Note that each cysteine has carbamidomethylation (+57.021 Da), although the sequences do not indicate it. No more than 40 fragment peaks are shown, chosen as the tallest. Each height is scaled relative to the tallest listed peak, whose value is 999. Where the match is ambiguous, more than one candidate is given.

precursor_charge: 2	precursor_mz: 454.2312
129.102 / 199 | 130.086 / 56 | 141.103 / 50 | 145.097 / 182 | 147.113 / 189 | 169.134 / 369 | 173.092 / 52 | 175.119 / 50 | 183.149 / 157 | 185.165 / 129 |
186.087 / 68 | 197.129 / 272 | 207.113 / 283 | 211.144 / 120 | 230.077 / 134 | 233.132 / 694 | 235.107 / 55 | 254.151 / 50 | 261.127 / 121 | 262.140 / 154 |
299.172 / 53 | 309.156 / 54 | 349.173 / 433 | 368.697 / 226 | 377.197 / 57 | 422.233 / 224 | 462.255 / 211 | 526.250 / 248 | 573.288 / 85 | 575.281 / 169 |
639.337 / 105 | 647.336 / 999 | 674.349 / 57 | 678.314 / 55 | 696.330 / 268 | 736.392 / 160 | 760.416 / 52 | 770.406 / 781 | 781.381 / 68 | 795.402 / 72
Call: M[+15.9949]IGQISDK (0.99)
PTMs: oxidation on M1 | Chemical formula: C37H66N10O14S | Monoisotopic mass: 906.4481 Da | Mass error: -0.2 ppm | Explained intensity: 49% | Bond coverage: 6 of 7 | Precursor neutral mass: 906.448 Da
Fragment matches: y1 at 147.11, y2 at 262.14, y3 at 349.17, y4 at 462.26, y6 at 647.34, y7 at 760.42, b2 at 261.13, y1-H2O at 129.10, y1-NH3 at 130.09, y5-NH3 at 573.29, b2-CH4SO at 197.13, b3-CH4SO at 254.15, a2 at 233.13, precursor-CH4SO++ at 422.23, int. IGQ at 299.17

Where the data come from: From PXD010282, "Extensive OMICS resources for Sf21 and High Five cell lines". Species listed for the study: Spodoptera frugiperda and Trichoplusia ni. Experimental condition: strain: High Five; material: cells; extract: tryptic peptides, high pH reversed-phase prefractionated; method: MaxQuant Andromeda peak list, HCD FTMS. Proteolysis: trypsin. Charge deconvolution was applied to those fragments whose charge was readable.